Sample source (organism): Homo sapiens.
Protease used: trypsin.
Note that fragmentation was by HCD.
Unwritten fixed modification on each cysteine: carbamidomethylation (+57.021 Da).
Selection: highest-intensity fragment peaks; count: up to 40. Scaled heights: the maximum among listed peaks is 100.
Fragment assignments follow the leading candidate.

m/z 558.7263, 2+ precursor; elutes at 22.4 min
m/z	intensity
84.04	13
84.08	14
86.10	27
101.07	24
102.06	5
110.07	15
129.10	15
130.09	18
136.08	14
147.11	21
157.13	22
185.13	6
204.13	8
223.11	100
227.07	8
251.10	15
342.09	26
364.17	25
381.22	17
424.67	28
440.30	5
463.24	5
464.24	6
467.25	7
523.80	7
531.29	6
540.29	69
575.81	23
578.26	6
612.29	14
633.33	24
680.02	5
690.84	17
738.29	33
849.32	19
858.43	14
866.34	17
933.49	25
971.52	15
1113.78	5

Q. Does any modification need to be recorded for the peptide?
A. The answer is no.

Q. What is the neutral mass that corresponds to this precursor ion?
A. (m/z − 1.00728) × 2 = 1115.438 Da.

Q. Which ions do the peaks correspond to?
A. imm Q-NH3 (84.04), imm K-NH3 (84.08), imm Q (101.07), y1-H2O (129.10), y1-NH3 (130.09), imm Y (136.08), y1 (147.11), y2 (204.13), a2 (223.11), b2 (251.10), y3 (364.17), y7-H2O++ (424.67), y4 (463.24), y5 (578.26), y6 (738.29), y7-NH3 (849.32), y7 (866.34)

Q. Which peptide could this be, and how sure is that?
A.
1. SYQCDVCGK	0.99